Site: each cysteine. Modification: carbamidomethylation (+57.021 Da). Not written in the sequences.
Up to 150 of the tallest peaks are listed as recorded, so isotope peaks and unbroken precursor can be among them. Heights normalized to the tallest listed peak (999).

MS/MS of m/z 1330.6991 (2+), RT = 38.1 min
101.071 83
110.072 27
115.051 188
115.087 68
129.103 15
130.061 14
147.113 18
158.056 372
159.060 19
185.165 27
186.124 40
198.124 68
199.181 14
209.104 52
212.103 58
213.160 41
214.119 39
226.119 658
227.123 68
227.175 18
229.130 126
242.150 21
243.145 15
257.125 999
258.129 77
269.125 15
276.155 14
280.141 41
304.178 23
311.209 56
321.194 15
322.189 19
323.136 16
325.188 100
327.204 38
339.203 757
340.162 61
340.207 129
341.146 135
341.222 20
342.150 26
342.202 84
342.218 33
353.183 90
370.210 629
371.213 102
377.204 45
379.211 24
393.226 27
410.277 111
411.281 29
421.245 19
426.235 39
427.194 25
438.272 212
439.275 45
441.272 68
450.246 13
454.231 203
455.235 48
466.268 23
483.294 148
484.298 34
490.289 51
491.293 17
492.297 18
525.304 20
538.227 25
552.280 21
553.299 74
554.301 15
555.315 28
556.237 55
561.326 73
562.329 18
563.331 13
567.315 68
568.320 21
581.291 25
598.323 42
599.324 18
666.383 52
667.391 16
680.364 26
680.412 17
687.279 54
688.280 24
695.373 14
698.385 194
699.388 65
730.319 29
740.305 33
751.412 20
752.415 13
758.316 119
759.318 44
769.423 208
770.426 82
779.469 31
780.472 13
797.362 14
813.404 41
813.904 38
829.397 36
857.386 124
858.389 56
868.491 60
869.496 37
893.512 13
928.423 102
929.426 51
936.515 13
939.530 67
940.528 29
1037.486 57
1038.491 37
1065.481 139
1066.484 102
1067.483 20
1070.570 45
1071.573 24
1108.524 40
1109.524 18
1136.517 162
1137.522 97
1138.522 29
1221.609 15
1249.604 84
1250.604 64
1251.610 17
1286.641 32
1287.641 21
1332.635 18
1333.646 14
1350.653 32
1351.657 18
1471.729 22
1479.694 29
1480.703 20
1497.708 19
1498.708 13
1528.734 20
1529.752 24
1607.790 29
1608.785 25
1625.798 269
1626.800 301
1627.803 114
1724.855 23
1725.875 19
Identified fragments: 147.113: y1 +K | 276.155: y2 +E | 377.204: y3 +T | 490.289: y4 +L | 561.326: y5 +A | 698.385: y6 +H | 769.423: y7 +A | 868.491: y8 +V | 939.530: y9 +A | 1070.570: y10 +M | 1286.641: y12 +SE | 1471.729: y15 +GGA | 1528.734: y16 +G | 1625.798: y17 +P | 813.404: y17++ | 1724.855: y18 +V | 158.056: b1 +[Carbamyl]-N | 257.125: b2 +V | 370.210: b3 +L | 483.294: b4 +L | 598.323: b5 +D | 695.373: b6 +P | 936.515: b8 +QL | 129.103: y1-H2O | 751.412: y7-H2O | 1607.790: y17-H2O | 353.183: b3-NH3 | 466.268: b4-NH3 | 581.291: b5-NH3 | 130.061: a1 | 229.130: a2 | 342.218: a3 | 115.051: GG internal | 185.165: VL-CO internal | 198.124: PQ-CO internal | 199.181: LL-CO internal | 209.104: AH internal | 212.103: PGG internal | 213.160: VL internal | 226.119: PQ internal | 227.175: LL internal | 242.150: QL internal | 269.125: PGGG internal | 280.141: AHA internal | 322.189: HAL internal | 339.203: PQL internal | 340.162: PGGGA internal | 341.146: DPQ internal | 341.222: QLV internal | 342.202: LLD internal | 379.211: AVAH internal | 393.226: AHAL internal | 427.194: PGGGAS internal | 438.272: PQLV internal | 441.272: VLLD internal | 454.231: LDPQ internal | 101.071: immonium Q | 110.072: immonium H | 159.060: b1 iso1 | 227.123: PQ internal iso1 | 258.129: b2 iso1 | 340.207: PQL internal iso1 | 342.150: DPQ internal iso1 | 371.213: b3 iso1 | 439.275: PQLV internal iso1 | 455.235: LDPQ internal iso1 | 484.298: b4 iso1 | 491.293: y4 iso1 | 562.329: y5 iso1 | 563.331: y5 iso2 | 599.324: b5 iso1 | 699.388: y6 iso1 | 752.415: y7-H2O iso1 | 770.426: y7 iso1 | 813.904: y17++ iso1 | 869.496: y8 iso1 | 940.528: y9 iso1 | 1071.573: y10 iso1 | 1287.641: y12 iso1 | 1608.785: y17-H2O iso1 | 1626.800: y17 iso1 | 1627.803: y17 iso2
Putative IDs:
1. [Carbamyl]-NVLLDPQLVPGGGASEMAVAHALTEK 99%
Modifications: carbamylation on the N-terminus
Error: +7.4 ppm
Intensity explained: 74%
Backbone bonds with an ion: 21 of 25
Source protein: T-complex protein 1 subunit gamma (CCT3, P49368)
Position in protein: 400-425
Species: Homo sapiens

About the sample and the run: The sample was taken from Homo sapiens. Conditions of this sample: clinical group: histologically normal; time: fetal; material: ovary; extract: basic reversed-phase peptide fractionation; method: basic reversed-phase fractionation, LTQ Orbitrap Velos; fraction: 18. The sample was digested using trypsin. Fragmentation technique: HCD.